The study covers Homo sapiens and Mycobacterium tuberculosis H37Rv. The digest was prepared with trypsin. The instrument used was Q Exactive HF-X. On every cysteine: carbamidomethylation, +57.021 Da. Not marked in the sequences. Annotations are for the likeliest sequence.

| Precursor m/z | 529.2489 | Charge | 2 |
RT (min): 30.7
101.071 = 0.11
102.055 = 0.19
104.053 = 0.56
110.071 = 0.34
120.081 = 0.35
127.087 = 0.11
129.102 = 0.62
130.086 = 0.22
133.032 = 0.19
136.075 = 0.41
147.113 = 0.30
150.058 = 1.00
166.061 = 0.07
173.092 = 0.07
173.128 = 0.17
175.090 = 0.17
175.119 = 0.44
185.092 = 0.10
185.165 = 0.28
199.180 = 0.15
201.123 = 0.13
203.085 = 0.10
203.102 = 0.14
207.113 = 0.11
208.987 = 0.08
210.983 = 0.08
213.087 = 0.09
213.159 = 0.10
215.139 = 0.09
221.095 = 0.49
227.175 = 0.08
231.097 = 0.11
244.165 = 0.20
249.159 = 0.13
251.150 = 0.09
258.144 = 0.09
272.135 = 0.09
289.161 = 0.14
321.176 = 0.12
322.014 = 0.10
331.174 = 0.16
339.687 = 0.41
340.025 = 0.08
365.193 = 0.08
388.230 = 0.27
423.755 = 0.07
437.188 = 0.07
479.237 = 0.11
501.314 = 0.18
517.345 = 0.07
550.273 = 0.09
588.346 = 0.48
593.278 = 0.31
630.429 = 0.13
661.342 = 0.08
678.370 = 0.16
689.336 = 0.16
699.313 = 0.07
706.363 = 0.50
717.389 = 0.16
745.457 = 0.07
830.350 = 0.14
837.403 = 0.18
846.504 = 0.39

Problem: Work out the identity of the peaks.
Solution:
y1 150.058
y2 221.095
b4 365.193
b5 479.237
b6 593.278
b7 706.363
b8 837.403
y2-18 203.085
b7-17 689.336
a2 129.102
a7 678.370
int. AHNN 437.188
imm M 104.053
imm H 110.071

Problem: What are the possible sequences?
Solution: GVAHNNLMAM
Confidence: 99%

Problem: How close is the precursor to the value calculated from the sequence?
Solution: The calculated m/z equals 529.2495; accordingly, the error equals -1.2 ppm.